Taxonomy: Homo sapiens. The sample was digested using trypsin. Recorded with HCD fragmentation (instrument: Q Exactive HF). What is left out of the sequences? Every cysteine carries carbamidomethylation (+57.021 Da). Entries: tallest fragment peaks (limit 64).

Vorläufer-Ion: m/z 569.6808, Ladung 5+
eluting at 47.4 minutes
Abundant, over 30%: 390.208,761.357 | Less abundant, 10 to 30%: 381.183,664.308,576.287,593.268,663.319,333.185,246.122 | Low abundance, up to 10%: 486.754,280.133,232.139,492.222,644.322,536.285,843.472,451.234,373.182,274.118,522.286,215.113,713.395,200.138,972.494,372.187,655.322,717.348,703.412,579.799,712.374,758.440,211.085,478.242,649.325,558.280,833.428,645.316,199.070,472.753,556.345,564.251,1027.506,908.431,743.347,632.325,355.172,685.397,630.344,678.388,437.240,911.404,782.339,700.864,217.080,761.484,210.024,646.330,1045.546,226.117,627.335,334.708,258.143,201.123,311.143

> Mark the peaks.
232.14 = y2, 333.19 = y3, 390.21 = y4, 576.29 = y5, 663.32 = y6, 451.23 = b7^2, 972.49 = b8, 486.75 = b8^2, 536.29 = b9^2, 579.80 = b10^2, 644.32 = b11^2, 700.86 = b12^2, 833.43 = b15^2, 632.33 = b17^3, 215.11 = y2-17, 373.18 = y4-17, 558.28 = y5-18, 280.13 = y5-17^2, 226.12 = b2-17, 478.24 = b8-17^2, 199.07 = int(SE-18), 217.08 = int(SE), 246.12 = int(SW-28), 258.14 = int(AVS), 274.12 = int(SW)

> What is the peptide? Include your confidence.
KNNRQPYAVSELAGHQTSAESWGTGR, near certain, 99%